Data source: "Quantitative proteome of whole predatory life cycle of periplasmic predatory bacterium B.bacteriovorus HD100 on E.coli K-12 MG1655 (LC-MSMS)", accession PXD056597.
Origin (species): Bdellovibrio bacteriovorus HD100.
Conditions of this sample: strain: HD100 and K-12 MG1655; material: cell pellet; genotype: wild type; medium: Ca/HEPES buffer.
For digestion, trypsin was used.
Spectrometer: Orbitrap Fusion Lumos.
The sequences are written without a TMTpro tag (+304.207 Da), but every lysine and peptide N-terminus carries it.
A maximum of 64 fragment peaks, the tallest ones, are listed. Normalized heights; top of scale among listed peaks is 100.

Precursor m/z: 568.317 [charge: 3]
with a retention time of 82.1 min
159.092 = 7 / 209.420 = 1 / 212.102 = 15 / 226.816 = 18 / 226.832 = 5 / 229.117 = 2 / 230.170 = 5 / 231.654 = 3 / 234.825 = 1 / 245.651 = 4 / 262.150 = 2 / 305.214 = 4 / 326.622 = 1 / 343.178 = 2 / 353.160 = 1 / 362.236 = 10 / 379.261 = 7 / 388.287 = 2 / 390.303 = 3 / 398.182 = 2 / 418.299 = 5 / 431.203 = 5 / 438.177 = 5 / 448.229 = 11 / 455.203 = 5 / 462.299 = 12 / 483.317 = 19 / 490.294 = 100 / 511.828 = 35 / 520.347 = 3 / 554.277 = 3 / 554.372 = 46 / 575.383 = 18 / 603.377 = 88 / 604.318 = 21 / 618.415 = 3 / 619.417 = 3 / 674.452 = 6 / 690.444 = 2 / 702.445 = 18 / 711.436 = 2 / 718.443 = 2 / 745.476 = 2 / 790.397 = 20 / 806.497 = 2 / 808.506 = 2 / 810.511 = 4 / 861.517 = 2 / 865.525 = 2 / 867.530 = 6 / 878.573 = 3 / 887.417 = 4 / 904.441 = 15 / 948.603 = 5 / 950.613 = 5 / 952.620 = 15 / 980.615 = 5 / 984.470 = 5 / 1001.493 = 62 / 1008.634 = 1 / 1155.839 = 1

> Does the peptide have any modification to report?
No reportable modification.

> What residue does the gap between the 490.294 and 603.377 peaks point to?
The residue matching the gap of 113.083 is leucine or isoleucine (L/I), residue mass 113.084.

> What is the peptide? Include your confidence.
GQLVPNWGVWSR
Chance of being right: 99%

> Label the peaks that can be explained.
  159.09 immonium W
  212.10 internal-PN
  262.15 y2
  305.21 tag ion
  343.18 internal-WGV
  362.24 b1
  398.18 internal-PNW
  431.20 y3-NH3
  448.23 y3
  455.20 internal-PNWG
  462.30 a2
  490.29 b2
  575.38 a3
  603.38 b3
  604.32 y5
  674.45 a4
  702.45 b4
  790.40 y6
  887.42 y7-NH3
  904.44 y7
  984.47 y8-NH3
  1001.49 y8

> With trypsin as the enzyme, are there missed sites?
Zero.

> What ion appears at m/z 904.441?
m/z: 904.441 | Ion: y7 | Description: the last 7 residues (NWGVWSR), charge 1+

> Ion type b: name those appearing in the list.
b1, b2, b3 and b4.